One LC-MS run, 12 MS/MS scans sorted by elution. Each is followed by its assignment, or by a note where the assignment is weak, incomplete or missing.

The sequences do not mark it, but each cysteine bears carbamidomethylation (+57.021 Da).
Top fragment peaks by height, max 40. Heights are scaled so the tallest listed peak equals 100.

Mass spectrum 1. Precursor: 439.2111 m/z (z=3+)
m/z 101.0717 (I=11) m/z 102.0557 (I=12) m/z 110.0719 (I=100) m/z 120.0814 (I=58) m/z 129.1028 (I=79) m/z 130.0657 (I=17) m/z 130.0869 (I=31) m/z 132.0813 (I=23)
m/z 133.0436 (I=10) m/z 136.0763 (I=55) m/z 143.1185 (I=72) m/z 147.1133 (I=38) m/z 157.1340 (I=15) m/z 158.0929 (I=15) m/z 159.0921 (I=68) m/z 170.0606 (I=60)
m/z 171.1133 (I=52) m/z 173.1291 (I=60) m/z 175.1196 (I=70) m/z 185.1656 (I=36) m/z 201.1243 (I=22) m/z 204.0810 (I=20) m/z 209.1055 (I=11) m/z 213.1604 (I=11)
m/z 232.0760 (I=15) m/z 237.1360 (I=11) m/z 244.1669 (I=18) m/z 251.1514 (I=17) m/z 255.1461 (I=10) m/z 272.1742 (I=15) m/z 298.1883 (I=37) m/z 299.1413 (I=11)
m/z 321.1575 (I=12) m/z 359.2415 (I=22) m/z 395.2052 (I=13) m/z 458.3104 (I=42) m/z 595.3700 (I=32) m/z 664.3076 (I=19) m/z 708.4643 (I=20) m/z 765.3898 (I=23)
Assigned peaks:
  147.1133 y1 +K
  129.1028 y1-H2O
  130.0869 y1-NH3
  209.1055 y4-NH3^2
  102.0557 immonium E
  110.0719 immonium H
  133.0436 immonium C(cam)
  159.0921 immonium W
Top hit: WCAVLDHEASK, 0.60

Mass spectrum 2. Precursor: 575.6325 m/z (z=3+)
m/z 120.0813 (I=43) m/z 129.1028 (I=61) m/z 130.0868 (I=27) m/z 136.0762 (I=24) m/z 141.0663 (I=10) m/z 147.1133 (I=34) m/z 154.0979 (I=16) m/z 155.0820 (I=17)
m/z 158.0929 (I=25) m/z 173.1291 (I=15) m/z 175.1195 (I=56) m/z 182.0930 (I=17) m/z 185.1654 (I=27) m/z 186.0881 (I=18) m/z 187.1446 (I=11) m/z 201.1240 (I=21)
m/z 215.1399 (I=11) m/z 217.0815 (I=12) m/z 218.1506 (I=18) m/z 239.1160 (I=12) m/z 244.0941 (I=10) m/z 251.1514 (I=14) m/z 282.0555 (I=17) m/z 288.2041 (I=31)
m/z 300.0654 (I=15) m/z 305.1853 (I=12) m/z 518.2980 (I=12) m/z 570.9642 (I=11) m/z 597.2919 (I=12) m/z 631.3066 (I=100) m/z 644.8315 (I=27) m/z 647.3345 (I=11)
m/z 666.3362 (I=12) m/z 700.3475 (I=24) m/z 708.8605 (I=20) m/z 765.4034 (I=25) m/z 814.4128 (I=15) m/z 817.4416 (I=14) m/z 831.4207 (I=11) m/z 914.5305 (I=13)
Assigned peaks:
  147.1133 y1 +K
  218.1506 y2 +A
  305.1853 y3 +S
  814.4128 y8
  186.0881 b2 +NA
  129.1028 y1-H2O
  130.0868 y1-NH3
  201.1240 y2-NH3
  666.3362 b6-H2O
  765.4034 b7-H2O
  158.0929 a2
  120.0813 immonium F
Top hit: NAIHTFVQDGSHLSAK, 0.90

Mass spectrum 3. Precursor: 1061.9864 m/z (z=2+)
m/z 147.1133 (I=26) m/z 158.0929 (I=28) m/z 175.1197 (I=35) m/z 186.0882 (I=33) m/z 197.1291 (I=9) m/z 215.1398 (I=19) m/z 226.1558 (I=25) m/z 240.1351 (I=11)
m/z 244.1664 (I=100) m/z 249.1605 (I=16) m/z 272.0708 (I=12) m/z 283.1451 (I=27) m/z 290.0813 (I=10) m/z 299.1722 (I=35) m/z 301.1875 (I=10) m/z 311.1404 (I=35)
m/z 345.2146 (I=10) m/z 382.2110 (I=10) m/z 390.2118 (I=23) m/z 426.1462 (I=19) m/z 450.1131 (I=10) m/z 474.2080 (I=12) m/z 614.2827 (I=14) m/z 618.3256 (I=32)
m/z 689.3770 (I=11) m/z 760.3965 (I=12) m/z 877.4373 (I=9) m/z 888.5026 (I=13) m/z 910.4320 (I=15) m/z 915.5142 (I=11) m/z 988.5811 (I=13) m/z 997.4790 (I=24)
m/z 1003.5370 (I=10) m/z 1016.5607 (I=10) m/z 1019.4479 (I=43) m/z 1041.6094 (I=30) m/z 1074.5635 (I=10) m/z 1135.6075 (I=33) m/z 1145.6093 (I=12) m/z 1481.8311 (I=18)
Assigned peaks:
  147.1133 y1 +K
  244.1664 y2 +P
  345.2146 y3 +T
  618.3256 y5 +CL
  689.3770 y6 +A
  760.3965 y7 +A
  888.5026 y8 +K
  1003.5370 y9 +D
  1074.5635 y10 +A
  1145.6093 y11 +A
  186.0882 b2 +NA
  299.1722 b3 +L
  226.1558 y2-H2O
  382.2110 b4-H2O
  158.0929 a2
  197.1291 internal-LT-H2O
  215.1398 internal-LT
  272.0708 internal-EC-H2O
  290.0813 internal-EC
  450.1131 internal-ECC
Top hit: NALTECCEAADKAACLTPK, 0.99

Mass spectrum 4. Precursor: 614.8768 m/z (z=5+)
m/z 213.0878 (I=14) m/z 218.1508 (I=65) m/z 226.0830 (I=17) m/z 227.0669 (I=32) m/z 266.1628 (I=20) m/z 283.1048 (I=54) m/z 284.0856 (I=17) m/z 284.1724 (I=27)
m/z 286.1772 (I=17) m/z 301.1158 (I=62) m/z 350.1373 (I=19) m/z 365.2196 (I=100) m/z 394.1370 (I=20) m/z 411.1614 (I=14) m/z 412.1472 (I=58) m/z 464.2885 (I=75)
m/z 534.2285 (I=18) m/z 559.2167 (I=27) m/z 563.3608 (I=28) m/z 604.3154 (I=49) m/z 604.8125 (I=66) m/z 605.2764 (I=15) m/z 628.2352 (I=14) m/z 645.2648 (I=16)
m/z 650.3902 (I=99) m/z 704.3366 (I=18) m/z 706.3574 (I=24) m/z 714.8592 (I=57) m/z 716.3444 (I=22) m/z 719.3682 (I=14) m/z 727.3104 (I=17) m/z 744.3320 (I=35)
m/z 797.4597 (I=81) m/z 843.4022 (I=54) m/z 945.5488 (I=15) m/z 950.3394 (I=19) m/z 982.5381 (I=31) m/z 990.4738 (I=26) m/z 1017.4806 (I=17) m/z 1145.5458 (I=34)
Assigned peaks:
  284.1724 y2 +HK
  714.8592 y11^2
  266.1628 y2-H2O
  213.0878 b2-H2O
Top hit: ETYGELADCCAKEDPDRVECFLQHK, 0.60
Likely interfering peptide: QDGQFSVVFAK, 2+, precursor 613.32. Ions: y2 218.1508, b3 301.1158, y3 365.2196, y4 464.2885, y6 650.3902, y7 797.4597, y9 982.5381

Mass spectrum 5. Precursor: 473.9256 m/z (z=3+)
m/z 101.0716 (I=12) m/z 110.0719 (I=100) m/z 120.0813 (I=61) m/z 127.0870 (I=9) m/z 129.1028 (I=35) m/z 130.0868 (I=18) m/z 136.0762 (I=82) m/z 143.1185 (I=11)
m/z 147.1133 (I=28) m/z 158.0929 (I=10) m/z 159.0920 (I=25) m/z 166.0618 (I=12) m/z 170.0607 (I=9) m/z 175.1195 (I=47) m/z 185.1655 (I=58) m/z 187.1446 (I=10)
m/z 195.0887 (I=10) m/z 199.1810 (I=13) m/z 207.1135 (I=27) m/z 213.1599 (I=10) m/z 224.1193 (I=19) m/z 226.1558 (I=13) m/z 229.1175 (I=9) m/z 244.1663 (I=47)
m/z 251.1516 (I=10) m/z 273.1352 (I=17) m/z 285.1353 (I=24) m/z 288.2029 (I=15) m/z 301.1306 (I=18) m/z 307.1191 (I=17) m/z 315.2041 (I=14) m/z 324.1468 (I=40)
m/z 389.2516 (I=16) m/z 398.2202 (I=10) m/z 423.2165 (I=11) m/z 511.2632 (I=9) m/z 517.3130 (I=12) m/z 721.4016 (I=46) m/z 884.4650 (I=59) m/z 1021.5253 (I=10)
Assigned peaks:
  175.1195 y1 +R
  288.2029 y2 +L
  389.2516 y3 +T
  517.3130 y4 +Q
  721.4016 y6 +GF
  884.4650 y7 +Y
  1021.5253 y8 +H
  511.2632 y8^2
  213.1599 b2 +LV
  158.0929 y1-NH3
  185.1655 a2
  273.1352 internal-HY-CO
  301.1306 internal-HY
  324.1468 internal-WH
  423.2165 internal-VWH
  101.0716 immonium Q
  110.0719 immonium H
  120.0813 immonium F
  136.0762 immonium Y
  159.0920 immonium W
Top hit: LVWHYGFQTLR, 0.99

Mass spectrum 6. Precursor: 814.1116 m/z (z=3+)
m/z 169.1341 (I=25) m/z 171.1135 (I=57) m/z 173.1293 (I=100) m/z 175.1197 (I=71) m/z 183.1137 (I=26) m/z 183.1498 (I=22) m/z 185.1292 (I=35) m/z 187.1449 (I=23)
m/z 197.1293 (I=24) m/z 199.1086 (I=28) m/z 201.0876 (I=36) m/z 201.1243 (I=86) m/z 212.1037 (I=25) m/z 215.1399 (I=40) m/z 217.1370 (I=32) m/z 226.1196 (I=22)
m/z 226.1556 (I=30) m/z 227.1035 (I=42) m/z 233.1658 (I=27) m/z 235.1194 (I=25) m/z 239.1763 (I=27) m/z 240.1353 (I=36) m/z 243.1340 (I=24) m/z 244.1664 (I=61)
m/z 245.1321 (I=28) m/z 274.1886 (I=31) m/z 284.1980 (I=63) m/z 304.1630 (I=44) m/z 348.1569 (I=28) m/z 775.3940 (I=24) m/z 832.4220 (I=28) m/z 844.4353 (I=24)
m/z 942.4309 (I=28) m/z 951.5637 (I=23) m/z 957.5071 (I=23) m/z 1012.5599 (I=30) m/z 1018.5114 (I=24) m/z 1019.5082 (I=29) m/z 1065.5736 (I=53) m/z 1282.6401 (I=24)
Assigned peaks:
  244.1664 y2 +PK
  1065.5736 y10
  171.1135 b2 +VA
  284.1980 b3 +L
  226.1556 y2-H2O
  957.5071 b20-NH3^2
Top hit: VALMLGIGTEGPHVGLVQASEHPK, 0.60

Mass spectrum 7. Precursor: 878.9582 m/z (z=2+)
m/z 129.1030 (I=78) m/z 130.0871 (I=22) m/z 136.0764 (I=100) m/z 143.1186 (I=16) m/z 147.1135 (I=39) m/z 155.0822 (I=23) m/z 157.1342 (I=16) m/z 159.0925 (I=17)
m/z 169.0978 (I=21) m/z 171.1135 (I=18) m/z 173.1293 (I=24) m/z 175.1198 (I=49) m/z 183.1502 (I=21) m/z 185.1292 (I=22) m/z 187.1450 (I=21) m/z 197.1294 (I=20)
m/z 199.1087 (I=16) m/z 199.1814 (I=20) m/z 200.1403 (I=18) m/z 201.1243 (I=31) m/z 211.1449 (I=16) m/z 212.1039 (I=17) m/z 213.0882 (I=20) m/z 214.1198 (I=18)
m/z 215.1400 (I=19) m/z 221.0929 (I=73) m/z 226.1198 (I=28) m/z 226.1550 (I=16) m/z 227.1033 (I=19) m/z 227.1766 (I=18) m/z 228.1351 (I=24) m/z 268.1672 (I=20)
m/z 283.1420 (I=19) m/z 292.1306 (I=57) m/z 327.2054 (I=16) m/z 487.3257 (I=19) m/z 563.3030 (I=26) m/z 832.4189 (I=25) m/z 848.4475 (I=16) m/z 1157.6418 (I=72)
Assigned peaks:
  147.1135 y1 +K
  487.3257 y4 +NLL
  221.0929 b2 +YG
  292.1306 b3 +A
  129.1030 y1-H2O
  130.0871 y1-NH3
  327.2054 internal-VNL
  136.0764 immonium Y
Top hit: YGAATANYMEVVNLLK, 0.90

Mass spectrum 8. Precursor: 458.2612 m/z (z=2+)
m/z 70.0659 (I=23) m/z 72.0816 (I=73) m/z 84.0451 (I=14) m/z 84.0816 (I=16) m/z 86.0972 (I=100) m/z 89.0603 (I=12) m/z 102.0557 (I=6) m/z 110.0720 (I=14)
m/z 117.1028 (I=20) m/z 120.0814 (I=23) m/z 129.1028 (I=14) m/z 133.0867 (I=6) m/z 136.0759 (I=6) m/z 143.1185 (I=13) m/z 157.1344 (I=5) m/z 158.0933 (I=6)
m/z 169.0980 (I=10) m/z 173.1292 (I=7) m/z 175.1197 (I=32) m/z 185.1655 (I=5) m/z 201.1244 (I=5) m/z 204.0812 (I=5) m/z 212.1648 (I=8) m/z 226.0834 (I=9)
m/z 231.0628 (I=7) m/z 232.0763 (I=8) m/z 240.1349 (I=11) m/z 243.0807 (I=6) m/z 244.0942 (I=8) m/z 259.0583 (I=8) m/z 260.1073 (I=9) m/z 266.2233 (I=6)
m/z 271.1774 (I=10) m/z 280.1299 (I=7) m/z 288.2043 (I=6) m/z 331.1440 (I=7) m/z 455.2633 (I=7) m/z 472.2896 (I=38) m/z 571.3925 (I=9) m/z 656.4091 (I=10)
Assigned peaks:
  175.1197 y1 +R
  288.2043 y2 +L
  472.2896 y4 +PS
  656.4091 y6 +AI
  260.1073 b2 +VC
  331.1440 b3 +A
  158.0933 y1-NH3
  271.1774 y2-NH3
  455.2633 y4-NH3
  173.1292 internal-SL-CO
  201.1244 internal-SL
  204.0812 internal-CA-CO
  232.0763 internal-CA
  70.0659 immonium P
  72.0816 immonium V
  86.0972 immonium L/I
Top hit: VCAIPSLR, 0.99

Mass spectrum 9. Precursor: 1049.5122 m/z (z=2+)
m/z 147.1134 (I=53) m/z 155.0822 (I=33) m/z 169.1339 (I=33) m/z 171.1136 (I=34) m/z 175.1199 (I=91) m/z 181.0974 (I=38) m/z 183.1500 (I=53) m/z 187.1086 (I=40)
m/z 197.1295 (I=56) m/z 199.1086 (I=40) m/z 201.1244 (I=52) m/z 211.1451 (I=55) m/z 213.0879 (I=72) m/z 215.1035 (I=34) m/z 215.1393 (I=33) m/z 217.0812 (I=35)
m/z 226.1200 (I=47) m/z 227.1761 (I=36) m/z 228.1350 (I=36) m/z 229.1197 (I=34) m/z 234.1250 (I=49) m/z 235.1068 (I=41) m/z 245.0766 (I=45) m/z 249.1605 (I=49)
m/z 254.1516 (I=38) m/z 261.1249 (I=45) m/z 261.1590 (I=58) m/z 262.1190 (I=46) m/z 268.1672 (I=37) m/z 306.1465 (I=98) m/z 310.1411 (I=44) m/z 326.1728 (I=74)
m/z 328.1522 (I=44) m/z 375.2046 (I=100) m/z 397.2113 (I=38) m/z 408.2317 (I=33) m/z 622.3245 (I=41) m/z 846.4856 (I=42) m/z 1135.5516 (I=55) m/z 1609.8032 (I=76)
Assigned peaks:
  147.1134 y1 +K
  261.1590 y2 +N
  408.2317 y3 +F
  846.4856 y7
  306.1465 b3 +AAY
  1135.5516 y9-H2O
Top hit: AAYIYFTDFCPDLLFNK, 0.90

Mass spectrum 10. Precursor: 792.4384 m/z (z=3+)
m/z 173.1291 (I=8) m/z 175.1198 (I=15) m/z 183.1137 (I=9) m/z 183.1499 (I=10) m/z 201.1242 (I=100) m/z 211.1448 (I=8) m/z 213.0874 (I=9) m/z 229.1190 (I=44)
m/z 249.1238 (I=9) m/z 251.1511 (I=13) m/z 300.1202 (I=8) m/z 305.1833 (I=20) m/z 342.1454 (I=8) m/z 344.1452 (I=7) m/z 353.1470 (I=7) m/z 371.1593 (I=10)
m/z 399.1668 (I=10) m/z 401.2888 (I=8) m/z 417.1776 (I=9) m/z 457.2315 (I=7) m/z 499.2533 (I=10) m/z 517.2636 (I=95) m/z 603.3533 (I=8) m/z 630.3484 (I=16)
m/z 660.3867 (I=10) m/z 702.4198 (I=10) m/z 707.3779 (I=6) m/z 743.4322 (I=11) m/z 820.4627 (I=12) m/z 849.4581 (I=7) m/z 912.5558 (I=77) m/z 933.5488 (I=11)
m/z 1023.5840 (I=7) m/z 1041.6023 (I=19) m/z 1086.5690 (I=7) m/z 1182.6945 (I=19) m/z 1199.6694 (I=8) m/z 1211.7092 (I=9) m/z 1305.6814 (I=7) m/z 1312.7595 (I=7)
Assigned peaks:
  305.1833 y3 +SAK
  517.2636 y5 +PD
  630.3484 y6 +I
  743.4322 y7 +L
  1086.5690 y10 +DEV
  229.1190 b2 +DI
  499.2533 y5-H2O
  201.1242 a2
  183.1499 internal-IP-CO
  211.1448 internal-IP
  213.0874 internal-PD
  251.1511 internal-IH
  300.1202 internal-PDS
  344.1452 internal-DEV
  371.1593 internal-PDSA
  457.2315 internal-IDEV
Top hit: DIVTNNGVIHLIDEVLIPDSAK, 0.90

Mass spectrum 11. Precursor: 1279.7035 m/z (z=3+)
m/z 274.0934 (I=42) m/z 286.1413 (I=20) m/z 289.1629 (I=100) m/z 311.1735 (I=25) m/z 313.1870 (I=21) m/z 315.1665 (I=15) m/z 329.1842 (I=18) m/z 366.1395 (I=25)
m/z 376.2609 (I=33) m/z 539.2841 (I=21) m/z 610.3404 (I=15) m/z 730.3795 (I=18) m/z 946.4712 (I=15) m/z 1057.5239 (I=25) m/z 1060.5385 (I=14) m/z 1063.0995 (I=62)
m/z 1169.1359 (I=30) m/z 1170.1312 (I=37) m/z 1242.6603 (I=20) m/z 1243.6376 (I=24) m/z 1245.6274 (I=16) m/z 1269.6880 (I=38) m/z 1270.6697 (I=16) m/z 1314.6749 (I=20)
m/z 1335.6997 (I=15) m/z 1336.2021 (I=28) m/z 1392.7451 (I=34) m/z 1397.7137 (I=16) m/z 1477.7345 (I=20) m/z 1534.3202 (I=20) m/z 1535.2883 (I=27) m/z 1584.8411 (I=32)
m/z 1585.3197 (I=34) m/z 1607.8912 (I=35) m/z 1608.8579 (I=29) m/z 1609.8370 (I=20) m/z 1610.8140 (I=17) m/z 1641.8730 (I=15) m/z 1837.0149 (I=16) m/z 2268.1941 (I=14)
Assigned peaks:
  289.1629 y2 +NR
  730.3795 y7
  946.4712 y9 +SE
  1269.6880 y12 +PLL
  1607.8912 y16
  1063.0995 y20^2
  1169.1359 y22^2 +PD
  1242.6603 y23^2 +F
  1335.6997 y25^2 +DA
  1534.3202 y29^2
  1584.8411 y30^2 +T
  329.1842 b3 +LQS
  311.1735 b3-H2O
  539.2841 b5-NH3
  315.1665 internal-SLN
  1336.2021 y25^2 isotope
Top hit: LQSLNLTGNLLDAFPDTLFRPGALPLLSELAAADNR, 0.90

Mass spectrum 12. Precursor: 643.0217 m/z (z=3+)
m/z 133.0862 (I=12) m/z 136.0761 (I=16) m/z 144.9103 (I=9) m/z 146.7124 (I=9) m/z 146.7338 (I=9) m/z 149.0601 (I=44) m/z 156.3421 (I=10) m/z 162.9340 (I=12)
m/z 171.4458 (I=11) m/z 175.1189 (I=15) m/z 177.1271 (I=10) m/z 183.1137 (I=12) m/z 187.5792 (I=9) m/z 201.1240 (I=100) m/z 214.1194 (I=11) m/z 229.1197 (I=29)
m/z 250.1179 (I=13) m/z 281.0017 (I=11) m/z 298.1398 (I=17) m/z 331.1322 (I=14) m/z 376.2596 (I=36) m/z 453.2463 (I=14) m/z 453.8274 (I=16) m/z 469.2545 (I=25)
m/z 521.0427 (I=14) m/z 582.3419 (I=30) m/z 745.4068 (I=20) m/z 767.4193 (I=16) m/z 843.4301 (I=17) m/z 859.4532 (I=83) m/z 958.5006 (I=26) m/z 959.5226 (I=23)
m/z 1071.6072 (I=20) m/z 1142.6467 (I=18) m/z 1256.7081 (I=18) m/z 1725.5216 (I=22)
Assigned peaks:
  175.1189 y1 +R
  469.2545 y3 +FF
  582.3419 y4 +I
  745.4068 y5 +Y
  859.4532 y6 +N
  958.5006 y7 +V
  1071.6072 y8 +L
  1142.6467 y9 +A
  229.1197 b2 +DL
  201.1240 a2
  214.1194 internal-VN
  136.0761 immonium Y
Top hit: DLGADTVLALVNYIFFR, 0.99

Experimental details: Organisms in this study: Rattus norvegicus and Cavia porcellus. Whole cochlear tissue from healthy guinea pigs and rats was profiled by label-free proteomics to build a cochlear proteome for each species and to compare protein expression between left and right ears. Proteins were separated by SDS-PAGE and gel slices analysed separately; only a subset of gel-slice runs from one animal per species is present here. The digest was prepared with trypsin. How were the spectra acquired? On Q Exactive, using HCD.